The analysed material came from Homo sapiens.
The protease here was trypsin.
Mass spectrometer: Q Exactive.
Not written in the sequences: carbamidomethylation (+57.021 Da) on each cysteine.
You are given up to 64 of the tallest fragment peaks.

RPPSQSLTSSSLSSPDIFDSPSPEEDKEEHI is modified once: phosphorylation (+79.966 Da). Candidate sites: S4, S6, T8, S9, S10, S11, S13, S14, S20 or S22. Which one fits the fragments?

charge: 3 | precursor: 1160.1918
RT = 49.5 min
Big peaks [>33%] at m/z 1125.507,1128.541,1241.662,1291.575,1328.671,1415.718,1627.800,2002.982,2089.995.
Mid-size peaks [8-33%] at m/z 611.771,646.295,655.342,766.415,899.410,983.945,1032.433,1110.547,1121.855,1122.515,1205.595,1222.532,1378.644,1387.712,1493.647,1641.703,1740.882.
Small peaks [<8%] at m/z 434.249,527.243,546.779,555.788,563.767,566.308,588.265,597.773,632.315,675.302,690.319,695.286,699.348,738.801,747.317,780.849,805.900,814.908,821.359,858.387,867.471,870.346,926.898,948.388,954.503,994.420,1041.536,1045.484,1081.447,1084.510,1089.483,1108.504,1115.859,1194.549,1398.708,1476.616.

The modified residue is S22: RPPSQSLTSSSLSSPDIFDSPS(ph)PEEDKEEHI. It is S22, and not S20, that fits y11^2+ at 695.286 and b20 at 2089.995. Ion evidence (b14 at 1415.718, b19 at 2002.982 and b20 at 2089.995) fits S22, not S14. Ion(s) b14 at 1415.718, b19 at 2002.982 and b20 at 2089.995: match for S22, no match for S13.

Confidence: 0.99
What each peak is: b14 1415.718 | b19 2002.982 | y11-H3PO4 1291.575 | b22-H3PO4^2+ 1128.541 | b20 2089.995 | y9 1125.507 | b16 1627.800 | b13 1328.671 | b12 1241.662 | y11-H3PO4^2+ 646.295 | y13-H3PO4 1493.647 | b17 1740.882 | y5 655.342 | b11-H2O 1110.547 | y17^2+ 1032.433 | y7 899.410 | b7 766.415 | b11-H2O^2+ 555.788 | y10-H3PO4 1194.549 | y12^2+ 738.801 | b14-NH3 1398.708 | internal-PDIFDS 675.302 | y10-H3PO4^2+ 597.773 | y11^2+ 695.286 | b9 954.503 | b14-H2O^2+ 699.348 | b10 1041.536 | internal-PDIFD 588.265 | b16-NH3^2+ 805.900 | b8 867.471 | y13-H3PO4^2+ 747.317 | y4 527.243 | b5 566.308